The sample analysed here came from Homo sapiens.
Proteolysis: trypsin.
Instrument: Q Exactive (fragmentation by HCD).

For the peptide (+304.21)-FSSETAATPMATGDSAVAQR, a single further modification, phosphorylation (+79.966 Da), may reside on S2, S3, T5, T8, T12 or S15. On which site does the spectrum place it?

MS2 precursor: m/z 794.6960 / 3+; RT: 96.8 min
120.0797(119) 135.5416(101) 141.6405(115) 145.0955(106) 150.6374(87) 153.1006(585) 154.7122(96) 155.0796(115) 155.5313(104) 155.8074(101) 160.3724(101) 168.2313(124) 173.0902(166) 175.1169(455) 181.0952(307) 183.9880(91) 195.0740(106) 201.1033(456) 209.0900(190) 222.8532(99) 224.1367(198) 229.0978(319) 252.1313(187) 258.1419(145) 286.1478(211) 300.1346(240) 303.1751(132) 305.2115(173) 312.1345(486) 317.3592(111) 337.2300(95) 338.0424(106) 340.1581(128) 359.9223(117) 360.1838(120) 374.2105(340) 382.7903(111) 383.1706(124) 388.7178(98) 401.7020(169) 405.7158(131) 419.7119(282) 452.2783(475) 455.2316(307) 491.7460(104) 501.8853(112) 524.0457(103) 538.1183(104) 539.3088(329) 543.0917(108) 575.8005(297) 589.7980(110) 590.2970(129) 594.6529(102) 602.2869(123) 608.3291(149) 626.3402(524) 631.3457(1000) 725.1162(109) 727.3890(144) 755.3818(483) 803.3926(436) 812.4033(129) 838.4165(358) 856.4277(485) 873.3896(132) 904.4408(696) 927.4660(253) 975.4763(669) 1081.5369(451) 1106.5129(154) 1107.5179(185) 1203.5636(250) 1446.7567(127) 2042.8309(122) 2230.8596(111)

Ion evidence (b5 at 856.4277 and b6 at 927.4660) fits T8, not T5. Localization to T8 is in line with y9 at 904.4408, y10 at 975.4763 and y12 at 1203.5636; localization to T12 is not. There is a fit between b3 at 626.3402, b4 at 755.3818 and b5 at 856.4277 and T8, and none between b3 at 626.3402, b4 at 755.3818 and b5 at 856.4277 and S3. The site is T8: (+304.21)-FSSETAAT(+79.97)PMATGDSAVAQR.

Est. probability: 98%
Ion assignments:
- F immonium, 120.0797
- internal TA-28, 145.0955
- internal TA-18, 155.0796
- internal TA, 173.0902
- y1, 175.1169
- internal PM-28, 201.1033
- internal PM, 229.0978
- internal SAV, 258.1419
- y2-17, 286.1478
- internal PMA, 300.1346
- y2, 303.1751
- whole tag, 305.2115
- y3, 374.2105
- b1, 452.2783
- b2, 539.3088
- y12(2+), 602.2869
- b3-18, 608.3291
- b3, 626.3402
- y6, 631.3457
- a4, 727.3890
- b4, 755.3818
- y8, 803.3926
- b5-18, 838.4165
- b5, 856.4277
- y9, 904.4408
- b6, 927.4660
- y10, 975.4763
- b8-98, 1081.5369
- y11, 1106.5129
- y11 M+1, 1107.5179
- y12, 1203.5636